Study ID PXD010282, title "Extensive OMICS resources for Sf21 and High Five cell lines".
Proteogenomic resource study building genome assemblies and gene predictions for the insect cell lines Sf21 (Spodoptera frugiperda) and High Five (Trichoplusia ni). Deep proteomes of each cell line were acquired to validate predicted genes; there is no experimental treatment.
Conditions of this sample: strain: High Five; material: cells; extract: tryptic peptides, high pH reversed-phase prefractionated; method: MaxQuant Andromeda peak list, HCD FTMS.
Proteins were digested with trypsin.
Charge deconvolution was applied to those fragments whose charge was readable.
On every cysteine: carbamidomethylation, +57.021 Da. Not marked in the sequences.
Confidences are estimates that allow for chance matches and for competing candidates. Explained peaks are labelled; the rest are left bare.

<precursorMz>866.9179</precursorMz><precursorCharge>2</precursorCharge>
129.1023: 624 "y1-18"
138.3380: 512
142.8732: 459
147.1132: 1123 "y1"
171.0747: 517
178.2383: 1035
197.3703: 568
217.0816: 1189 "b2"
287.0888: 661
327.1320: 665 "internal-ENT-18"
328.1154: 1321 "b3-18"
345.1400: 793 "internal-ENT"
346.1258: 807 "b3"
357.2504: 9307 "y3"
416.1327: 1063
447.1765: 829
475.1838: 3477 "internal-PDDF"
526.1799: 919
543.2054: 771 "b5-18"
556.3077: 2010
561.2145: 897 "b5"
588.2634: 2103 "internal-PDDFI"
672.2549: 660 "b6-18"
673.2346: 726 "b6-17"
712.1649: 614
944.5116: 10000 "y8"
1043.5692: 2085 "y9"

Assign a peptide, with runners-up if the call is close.
TDENTEVPDDFIPLK
Reliability: very high
Runners-up: none in contention

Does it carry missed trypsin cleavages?
No site was missed.